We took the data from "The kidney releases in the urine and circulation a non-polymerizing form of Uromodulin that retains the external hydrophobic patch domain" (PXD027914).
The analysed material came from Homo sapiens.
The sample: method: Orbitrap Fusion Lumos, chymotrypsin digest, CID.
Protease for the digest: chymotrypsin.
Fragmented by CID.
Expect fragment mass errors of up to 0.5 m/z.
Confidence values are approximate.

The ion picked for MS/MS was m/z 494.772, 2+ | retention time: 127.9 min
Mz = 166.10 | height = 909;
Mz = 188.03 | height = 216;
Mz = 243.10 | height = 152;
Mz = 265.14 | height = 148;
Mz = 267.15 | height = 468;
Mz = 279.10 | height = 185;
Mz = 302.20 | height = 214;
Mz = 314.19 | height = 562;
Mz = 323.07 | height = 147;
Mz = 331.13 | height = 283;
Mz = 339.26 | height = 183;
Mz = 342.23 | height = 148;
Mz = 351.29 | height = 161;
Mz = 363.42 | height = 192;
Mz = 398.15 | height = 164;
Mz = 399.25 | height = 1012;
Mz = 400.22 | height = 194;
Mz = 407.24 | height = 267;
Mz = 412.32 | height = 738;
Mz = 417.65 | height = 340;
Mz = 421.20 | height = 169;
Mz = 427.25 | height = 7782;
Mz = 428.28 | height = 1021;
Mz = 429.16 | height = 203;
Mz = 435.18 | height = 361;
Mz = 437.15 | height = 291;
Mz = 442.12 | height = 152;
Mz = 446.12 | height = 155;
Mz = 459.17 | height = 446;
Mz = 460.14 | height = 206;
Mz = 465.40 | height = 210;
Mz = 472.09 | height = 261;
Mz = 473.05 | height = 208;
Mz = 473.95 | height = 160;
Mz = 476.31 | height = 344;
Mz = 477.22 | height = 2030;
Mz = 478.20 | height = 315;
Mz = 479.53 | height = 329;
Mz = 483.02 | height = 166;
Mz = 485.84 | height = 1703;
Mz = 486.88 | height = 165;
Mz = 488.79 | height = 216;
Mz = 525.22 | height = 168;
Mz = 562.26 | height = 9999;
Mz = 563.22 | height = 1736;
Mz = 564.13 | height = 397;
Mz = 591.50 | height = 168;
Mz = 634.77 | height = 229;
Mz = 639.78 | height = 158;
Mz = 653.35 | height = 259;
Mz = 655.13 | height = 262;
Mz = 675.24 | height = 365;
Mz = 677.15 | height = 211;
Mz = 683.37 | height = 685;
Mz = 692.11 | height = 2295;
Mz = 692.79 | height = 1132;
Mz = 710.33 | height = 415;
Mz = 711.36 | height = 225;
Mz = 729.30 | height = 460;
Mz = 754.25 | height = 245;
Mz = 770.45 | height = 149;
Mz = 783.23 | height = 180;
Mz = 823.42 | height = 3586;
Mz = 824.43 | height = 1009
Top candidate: LEALPEGLF, probability 99%
Monoisotopic mass: 987.5277 Da
Share of listed intensity explained: 63%
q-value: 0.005
Protein match: Carboxypeptidase N subunit 2 (CPN2, P22792)
Stretches of unproven order: L1-A3, P5-E6
Fragment assignments: 166.10 [y1]; 314.19 [b3]; 399.25 [a4]; 427.25 [b4]; 428.28 [b4 isotope]; 485.84 [precursor-H2O^2+]; 562.26 [y5]; 563.22 [y5 isotope]; 653.35 [b6]; 710.33 [b7]; 711.36 [b7 isotope]; 823.42 [b8]; 824.43 [b8 isotope]